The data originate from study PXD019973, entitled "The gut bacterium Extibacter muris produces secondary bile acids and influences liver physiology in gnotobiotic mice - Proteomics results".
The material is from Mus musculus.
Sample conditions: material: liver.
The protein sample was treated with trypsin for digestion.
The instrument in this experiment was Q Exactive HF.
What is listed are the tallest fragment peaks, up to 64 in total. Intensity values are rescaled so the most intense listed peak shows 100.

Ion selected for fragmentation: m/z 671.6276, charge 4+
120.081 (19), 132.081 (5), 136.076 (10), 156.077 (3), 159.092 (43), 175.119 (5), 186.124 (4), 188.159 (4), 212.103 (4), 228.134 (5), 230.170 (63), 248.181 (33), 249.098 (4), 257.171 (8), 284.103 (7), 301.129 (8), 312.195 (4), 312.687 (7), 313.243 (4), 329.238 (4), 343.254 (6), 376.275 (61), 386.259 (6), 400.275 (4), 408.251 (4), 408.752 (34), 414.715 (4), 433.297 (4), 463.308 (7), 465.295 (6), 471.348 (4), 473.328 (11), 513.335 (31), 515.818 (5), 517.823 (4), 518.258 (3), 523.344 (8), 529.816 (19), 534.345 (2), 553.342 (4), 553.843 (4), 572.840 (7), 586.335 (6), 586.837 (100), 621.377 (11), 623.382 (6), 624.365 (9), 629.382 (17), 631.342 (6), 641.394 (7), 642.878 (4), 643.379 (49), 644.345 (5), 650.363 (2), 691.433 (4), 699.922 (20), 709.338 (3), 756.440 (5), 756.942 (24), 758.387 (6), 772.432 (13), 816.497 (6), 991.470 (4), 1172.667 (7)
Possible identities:
* [+229.1629]-K[+229.1629]NDIENILNWNVMQHK[+229.1629] | 99%
Modifications: a TMT 6/10/11-plex tag on the N-terminus, a TMT 6/10/11-plex tag on K1 and a TMT 6/10/11-plex tag on K16
Elemental formula: C111[13C]12H198N29[15N]3O32S
Precursor error: -2.7 ppm
Explained intensity: 66%
Bond coverage: 11 of 15
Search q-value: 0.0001
Organism: Mus musculus
Neutral mass: 2682.481 Da
Stretches of unproven order: K1-D3, W10-V12
Identified fragments: imm W = 159.092; NI internal = 228.134; whole tag = 230.170; y2²⁺ = 257.171; NW internal = 301.129; y3-NH3²⁺ = 312.687; y1 = 376.275; b3²⁺ = 408.752; b4²⁺ = 465.295; y2 = 513.335; b5²⁺ = 529.816; b6²⁺ = 586.837; y3-H2O = 623.382; y3-NH3 = 624.365; y3 = 641.394; b7²⁺ = 643.379; b8²⁺ = 699.922; b9²⁺ = 756.942; y4 = 772.432; b3 = 816.497; b6 = 1172.667